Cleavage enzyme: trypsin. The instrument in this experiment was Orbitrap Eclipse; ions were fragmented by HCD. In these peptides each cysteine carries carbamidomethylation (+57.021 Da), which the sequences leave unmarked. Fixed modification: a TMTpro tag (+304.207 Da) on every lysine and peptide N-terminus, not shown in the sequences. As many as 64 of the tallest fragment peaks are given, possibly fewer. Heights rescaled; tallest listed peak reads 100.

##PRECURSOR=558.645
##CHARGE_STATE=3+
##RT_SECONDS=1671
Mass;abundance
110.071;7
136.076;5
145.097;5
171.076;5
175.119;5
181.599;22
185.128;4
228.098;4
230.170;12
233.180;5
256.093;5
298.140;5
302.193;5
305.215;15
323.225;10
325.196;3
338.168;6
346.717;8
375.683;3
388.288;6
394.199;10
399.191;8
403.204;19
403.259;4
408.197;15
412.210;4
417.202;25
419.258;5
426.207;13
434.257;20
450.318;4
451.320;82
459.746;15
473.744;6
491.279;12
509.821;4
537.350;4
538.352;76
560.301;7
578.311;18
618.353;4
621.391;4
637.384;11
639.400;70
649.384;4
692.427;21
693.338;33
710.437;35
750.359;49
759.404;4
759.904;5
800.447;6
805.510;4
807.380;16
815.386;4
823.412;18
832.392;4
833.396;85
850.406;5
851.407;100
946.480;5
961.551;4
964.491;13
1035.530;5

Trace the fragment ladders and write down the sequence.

Neutral mass 1672.913 Da (precursor m/z 558.645, 3+).

y series read C-terminus first; origin at water plus a proton (19.018):
y1 451.320: +432.302 = K(+304.21)
y2 538.352: +87.032 = S
y3 639.400: +101.048 = T
y4 710.437: +71.037 = A
From: last y ion; to: whole peptide (MH+); difference: 963.48 = a gap, not read here

b series, reading in from the N-terminus, initial value a proton (1.007):
b1 434.257: +433.250 = E with the terminal +304.21
b2 491.279: +57.022 = G
b3 578.311: +87.032 = S
b4 693.338: +115.027 = D
b5 750.359: +57.021 = G
b6 851.407: +101.048 = T
b7 964.491: +113.084 = L/I
b8 1035.530: +71.039 = A
The gap from the last b ion to the whole peptide (MH+, less water) is 620.38, which corresponds to a gap, not read here

EGSDGTLATSK matches; calculated mass 1672.913 Da. The ladders do not distinguish L from I.

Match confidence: 99%
Ion assignments:
| m/z | ion |
|---|---|
| 851.407 | b6 |
| 833.396 | b6-H2O |
| 451.320 | y1 |
| 538.352 | y2 |
| 639.400 | y3 |
| 750.359 | b5 |
| 710.437 | y4 |
| 693.338 | b4 |
| 692.427 | y4-H2O |
| 434.257 | b1 |
| 578.311 | b3 |
| 823.412 | a6 |
| 305.215 | tag ion |
| 964.491 | b7 |
| 491.279 | b2 |
| 346.717 | y4-H2O^2+ |
| 560.301 | b3-H2O |
| 946.480 | b7-H2O |
| 1035.530 | b8 |
| 621.391 | y3-H2O |
| 403.259 | y5-H2O^2+ |
| 805.510 | y5-H2O |
| 185.128 | LA internal |